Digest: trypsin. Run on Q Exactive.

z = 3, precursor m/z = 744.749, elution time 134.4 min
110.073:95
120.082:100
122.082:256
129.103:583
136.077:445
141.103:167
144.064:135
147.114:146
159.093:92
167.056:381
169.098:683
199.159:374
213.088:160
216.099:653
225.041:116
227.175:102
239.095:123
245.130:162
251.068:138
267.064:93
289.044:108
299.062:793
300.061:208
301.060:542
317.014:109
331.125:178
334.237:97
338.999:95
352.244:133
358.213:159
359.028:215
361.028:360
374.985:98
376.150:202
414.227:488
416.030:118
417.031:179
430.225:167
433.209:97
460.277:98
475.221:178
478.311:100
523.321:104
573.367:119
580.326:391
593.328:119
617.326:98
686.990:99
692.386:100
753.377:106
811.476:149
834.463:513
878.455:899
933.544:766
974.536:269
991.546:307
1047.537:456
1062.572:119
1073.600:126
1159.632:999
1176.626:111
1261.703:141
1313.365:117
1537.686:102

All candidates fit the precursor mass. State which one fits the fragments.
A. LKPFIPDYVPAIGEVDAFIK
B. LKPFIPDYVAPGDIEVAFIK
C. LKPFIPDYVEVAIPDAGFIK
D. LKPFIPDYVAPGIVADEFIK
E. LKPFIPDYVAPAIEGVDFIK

Candidate A: LKPFIPDYVPAIGEVDAFIK. In terms of matched b and y ions, the counts are 12 for A, 8 for B, 6 for C, 7 for D and 7 for E.

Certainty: 0.99
Fragment annotation: 1159.632 is y11 | 878.455 is y8 | 129.103 is y1-H2O | 136.077 is imm Y | 580.326 is y11 2+ | 991.546 is y9 | 974.536 is b8 | 376.150 is internal PDY | 475.221 is internal PDYV | 358.213 is internal PFI | 811.476 is b7 | 147.114 is y1 | 1073.600 is b9 | 1062.572 is y10 | 593.328 is y5 | 120.082 is imm F | 692.386 is y6 | 478.311 is y4 | 433.209 is internal VDAF